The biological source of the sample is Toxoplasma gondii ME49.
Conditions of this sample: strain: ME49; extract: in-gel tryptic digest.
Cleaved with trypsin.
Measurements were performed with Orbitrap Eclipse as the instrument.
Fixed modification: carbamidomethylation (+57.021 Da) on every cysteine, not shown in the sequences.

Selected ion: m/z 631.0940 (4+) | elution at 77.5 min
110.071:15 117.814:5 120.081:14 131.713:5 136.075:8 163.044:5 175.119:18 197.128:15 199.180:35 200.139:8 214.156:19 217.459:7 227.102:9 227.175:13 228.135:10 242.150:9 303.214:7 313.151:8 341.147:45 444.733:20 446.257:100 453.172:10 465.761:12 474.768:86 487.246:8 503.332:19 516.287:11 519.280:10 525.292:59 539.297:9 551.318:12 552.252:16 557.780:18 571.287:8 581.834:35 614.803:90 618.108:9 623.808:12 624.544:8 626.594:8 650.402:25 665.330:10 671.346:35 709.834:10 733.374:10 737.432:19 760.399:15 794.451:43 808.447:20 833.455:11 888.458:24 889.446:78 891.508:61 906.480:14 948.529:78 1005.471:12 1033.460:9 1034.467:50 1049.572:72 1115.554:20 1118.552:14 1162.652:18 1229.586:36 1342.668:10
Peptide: QLIVDHAEPENILTGPGSFSIKR, firm, 99%
Mass error: +5.3 ppm
Backbone bonds with an ion: 13 of 22
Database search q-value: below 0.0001
Source protein: Rhoptry neck protein RON8 (RON8, S8F1T4)
Location: 246-268
Observed mass: 2520.347 Da
Residues the ladder does not order: Q1-L2, I3-E8, P9-N11, S20-I21
Interpreted peaks:
110.071 → imm. H
120.081 → imm. F
175.119 → y1
199.180 → int(LI-CO)
200.139 → y3-NH3^2+
214.156 → a2
227.102 → int(EP)
227.175 → int(LI)
228.135 → int(NI)
242.150 → b2
303.214 → y2
313.151 → int(TGPG)
341.147 → int(PEN)
444.733 → b8-H2O^2+
446.257 → y8^2+
453.172 → int(DHAE)
465.761 → y9-H2O^2+
474.768 → y9^2+
503.332 → y4
516.287 → y10-H2O^2+
525.292 → y10^2+
539.297 → y15^3+
551.318 → b5-H2O
557.780 → b10-H2O^2+
581.834 → y11^2+
614.803 → b11-H2O^2+
623.808 → b11^2+
626.594 → p-H2O^4+
650.402 → y5
671.346 → b12-H2O^2+
737.432 → y6
760.399 → b7-NH3
794.451 → y7
808.447 → y15^2+
888.458 → b8-H2O
889.446 → b8-NH3
891.508 → y8
906.480 → b8
948.529 → y9
1049.572 → y10
1162.652 → y11
1229.586 → b11-NH3
1342.668 → b12-NH3